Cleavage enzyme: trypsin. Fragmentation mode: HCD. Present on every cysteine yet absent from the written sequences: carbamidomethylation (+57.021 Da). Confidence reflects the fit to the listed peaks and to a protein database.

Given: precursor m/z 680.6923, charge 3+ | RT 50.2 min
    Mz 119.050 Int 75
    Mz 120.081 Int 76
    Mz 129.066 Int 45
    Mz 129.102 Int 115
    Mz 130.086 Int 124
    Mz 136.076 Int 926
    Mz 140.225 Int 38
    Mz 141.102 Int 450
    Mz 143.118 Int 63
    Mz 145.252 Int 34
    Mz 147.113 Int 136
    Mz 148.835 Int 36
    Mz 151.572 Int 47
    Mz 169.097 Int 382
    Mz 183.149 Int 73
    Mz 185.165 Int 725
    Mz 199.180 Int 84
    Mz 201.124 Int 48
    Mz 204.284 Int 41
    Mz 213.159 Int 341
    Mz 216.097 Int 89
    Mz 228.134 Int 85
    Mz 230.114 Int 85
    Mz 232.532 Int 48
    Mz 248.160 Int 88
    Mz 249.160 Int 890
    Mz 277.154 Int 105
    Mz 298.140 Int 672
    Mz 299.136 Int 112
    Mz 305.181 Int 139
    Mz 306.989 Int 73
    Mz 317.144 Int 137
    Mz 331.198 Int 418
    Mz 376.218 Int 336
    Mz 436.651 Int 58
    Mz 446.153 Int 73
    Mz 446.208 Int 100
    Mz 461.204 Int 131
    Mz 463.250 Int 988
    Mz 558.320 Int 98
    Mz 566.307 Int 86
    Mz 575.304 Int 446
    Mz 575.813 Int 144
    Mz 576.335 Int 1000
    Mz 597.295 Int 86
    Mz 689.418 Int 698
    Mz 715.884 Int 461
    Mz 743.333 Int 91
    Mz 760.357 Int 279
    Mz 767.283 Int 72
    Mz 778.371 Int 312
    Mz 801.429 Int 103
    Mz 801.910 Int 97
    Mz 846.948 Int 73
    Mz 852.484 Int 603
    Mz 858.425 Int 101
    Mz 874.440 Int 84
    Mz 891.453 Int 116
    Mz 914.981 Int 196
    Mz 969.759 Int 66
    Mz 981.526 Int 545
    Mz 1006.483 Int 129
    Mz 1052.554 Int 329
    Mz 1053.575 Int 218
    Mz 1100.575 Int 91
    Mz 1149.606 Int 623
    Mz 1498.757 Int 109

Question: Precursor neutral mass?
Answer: (m/z − 1.00728) × 3 = 2039.055 Da.

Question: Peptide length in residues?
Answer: It contains 19 residues.

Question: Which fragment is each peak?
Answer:
mz,ion
147.113,y1 +K
248.160,y2 +T
305.181,y3 +G
376.218,y4 +A
463.250,y5 +S
576.335,y6 +L
689.418,y7 +L
852.484,y8 +Y
981.526,y9 +E
1052.554,y10 +A
1149.606,y11 +P
575.304,y11++
277.154,b2 +YI
778.371,b7
891.453,b8 +L
129.102,y1-H2O
130.086,y1-NH3
558.320,y6-H2O
566.307,y11-H2O++
715.884,y14-NH3++
760.357,b7-H2O
249.160,a2
129.066,internal-AG
141.102,internal-PA-CO
169.097,internal-PA
201.124,internal-IS
216.097,internal-SQ
230.114,internal-QT
298.140,internal-PAE
299.136,internal-SQT-H2O
317.144,internal-SQT
461.204,internal-PAEY
136.076,Imm-Y

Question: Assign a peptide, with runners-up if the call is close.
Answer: YISQTQGLPAEYLLSAGTK
How sure: 0.99

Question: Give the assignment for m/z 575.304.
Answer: At m/z 575.304 the ion is y11++, which denotes the last 11 residues (PAEYLLSAGTK), charge 2+.

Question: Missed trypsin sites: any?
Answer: No, none.

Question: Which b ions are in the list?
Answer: b2, b7 and b8.